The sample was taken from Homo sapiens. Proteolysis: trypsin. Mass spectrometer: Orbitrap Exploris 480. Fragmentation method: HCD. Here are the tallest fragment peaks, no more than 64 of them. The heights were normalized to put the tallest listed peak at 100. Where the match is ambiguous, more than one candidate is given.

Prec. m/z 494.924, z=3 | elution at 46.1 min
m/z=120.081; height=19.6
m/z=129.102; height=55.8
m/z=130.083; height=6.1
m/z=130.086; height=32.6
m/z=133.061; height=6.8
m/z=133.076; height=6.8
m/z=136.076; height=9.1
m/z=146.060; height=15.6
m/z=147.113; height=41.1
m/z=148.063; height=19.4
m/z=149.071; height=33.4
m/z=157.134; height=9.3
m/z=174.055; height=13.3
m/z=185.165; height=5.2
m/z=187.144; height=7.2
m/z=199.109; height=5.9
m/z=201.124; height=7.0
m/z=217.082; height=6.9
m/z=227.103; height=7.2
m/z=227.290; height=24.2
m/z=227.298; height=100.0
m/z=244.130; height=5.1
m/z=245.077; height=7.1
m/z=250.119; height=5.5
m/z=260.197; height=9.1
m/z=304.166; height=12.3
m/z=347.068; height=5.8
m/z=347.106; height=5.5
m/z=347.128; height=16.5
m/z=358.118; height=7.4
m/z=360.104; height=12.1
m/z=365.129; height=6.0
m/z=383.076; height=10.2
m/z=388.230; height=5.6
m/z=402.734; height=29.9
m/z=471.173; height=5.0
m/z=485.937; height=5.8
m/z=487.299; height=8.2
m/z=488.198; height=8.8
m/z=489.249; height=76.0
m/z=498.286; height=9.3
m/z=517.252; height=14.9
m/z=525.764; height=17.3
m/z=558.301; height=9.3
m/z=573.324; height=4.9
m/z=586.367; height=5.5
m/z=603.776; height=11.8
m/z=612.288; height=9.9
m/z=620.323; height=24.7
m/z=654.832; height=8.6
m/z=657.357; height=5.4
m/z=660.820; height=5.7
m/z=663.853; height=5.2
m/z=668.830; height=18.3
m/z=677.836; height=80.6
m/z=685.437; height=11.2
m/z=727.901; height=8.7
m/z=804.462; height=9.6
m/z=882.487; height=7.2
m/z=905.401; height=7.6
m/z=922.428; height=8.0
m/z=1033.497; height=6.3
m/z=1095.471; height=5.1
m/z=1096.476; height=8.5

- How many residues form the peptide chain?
  Its length is 11 residues.

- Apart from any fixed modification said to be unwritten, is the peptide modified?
  Reportable modification: yes; oxidation to kynurenine on W9.

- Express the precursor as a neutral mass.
  Applying (m/z − 1.00728) × 3 yields 1481.750 Da.

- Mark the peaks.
  147.11: y1+; 260.20: y2+; 882.49: y6+; 498.29: y7++; 620.32: y9++; 677.84: y10++; 244.13: b2+; 488.20: b4+; 1033.50: b8+; 517.25: b8++; 612.29: b9++; 668.83: b10++; 129.10: y1-H2O+; 130.09: y1-NH3+; 227.10: b2-NH3+; 471.17: b4-NH3+; 603.78: b9-NH3++; 489.25: p-NH3+++; 360.10: DED internal; 120.08: imm F

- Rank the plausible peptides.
  KDEDLFREW[+3.9949]LK (strong)

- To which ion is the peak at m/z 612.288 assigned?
  You are looking at b9++ at m/z 612.288, which corresponds to the first 9 residues (KDEDLFREW), charge 2+.